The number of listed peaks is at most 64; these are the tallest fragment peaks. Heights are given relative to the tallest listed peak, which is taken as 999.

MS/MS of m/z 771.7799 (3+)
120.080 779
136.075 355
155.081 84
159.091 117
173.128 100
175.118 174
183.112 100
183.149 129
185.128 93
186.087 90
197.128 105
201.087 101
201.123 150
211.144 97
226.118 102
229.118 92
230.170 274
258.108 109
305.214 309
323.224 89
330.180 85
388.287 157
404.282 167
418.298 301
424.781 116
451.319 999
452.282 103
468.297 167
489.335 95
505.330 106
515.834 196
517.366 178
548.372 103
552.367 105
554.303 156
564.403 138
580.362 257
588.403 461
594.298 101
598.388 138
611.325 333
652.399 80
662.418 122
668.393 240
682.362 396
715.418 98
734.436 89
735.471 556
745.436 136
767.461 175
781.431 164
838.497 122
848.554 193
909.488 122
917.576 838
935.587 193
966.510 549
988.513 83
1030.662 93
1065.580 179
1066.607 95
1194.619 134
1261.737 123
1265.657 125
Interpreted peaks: y1 175.118, y5 554.303, y6 611.325, y7 682.362, y8 781.431, y9 909.488, y10 966.510, y11 1065.580, y12 1194.619, y13 1265.657, b1 404.282, b2 517.366, b3 588.403, b4 735.471, b5 848.554, b6 935.587, y6-NH3 594.298, b6-H2O 917.576, b7-H2O 1030.662, int GP 155.081, int LS-CO 173.128, int LS-H2O 183.112, int LA 185.128, int GQ 186.087, int AE 201.087, int LS 201.123, int PQ 226.118, int EV 229.118, imm. F 120.080, whole tag 305.214
Proposed sequence: [TMTpro]-VLAFLSLAEVGQVAGPGPQR (confidence 99%)
Monoisotopic mass: 2312.3177 Da | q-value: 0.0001 | Taxon: Mus musculus

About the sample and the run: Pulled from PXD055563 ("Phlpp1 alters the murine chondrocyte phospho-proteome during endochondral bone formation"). Organism(s): Mus musculus. Experimental condition: material: chondrocytes; extract: total protein (unenriched); fraction: 04. Proteolytic enzyme: trypsin. Run on Orbitrap Fusion Lumos.